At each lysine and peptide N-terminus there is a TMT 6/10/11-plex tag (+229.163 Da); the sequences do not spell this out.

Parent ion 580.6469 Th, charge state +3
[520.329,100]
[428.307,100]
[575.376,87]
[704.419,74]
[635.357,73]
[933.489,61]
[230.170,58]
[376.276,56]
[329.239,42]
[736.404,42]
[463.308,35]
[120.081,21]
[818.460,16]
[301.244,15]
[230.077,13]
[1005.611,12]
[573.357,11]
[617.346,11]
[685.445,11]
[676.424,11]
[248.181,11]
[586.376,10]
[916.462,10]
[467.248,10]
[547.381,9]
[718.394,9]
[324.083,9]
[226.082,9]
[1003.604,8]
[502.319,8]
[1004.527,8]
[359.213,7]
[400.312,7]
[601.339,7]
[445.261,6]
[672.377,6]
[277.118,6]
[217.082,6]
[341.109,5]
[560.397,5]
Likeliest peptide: VVFENDATDGSK [99%]
Chemical formula: C70[13C]8H124N16[15N]2O26
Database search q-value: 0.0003
Measured neutral mass: 1738.919 Da
Order not shown by the fragments: none
Peaks accounted for:
[520.329,100] <y3>
[428.307,100] <b2>
[575.376,87] <b3>
[704.419,74] <b4>
[635.357,73] <y4>
[933.489,61] <b6>
[230.170,58] <cleaved tag>
[376.276,56] <y1>
[329.239,42] <b1>
[736.404,42] <y5>
[463.308,35] <y2>
[120.081,21] <F immonium>
[818.460,16] <b5>
[301.244,15] <a1>
[230.077,13] <ND internal>
[1005.611,12] <?>
[573.357,11] <?>
[617.346,11] <y4-H2O>
[685.445,11] <?>
[676.424,11] <a4>
[248.181,11] <?>
[586.376,10] <?>
[916.462,10] <b6-NH3>
[467.248,10] <?>
[547.381,9] <a3>
[718.394,9] <y5-H2O>
[324.083,9] <?>
[226.082,9] <?>
[1003.604,8] <?>
[502.319,8] <y3-H2O>
[1004.527,8] <b7>
[359.213,7] <?>
[400.312,7] <a2>
[601.339,7] <?>
[445.261,6] <?>
[672.377,6] <?>
[277.118,6] <FE internal>
[217.082,6] <TD internal>
[341.109,5] <?>
[560.397,5] <?>

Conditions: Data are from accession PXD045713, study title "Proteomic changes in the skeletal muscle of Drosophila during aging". The specimen is from Drosophila melanogaster. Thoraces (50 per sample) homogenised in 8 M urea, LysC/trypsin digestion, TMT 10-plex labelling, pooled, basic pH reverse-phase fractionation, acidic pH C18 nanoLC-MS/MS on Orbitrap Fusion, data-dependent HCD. Conditions of this sample: run type: fraction series; strain: w1118; material: thorax (skeletal muscle), male; mixed conditions: age 1 week and 8 weeks; fraction: 14. The protein sample was treated with trypsin for digestion. Spectra were recorded on Orbitrap Fusion using HCD fragmentation.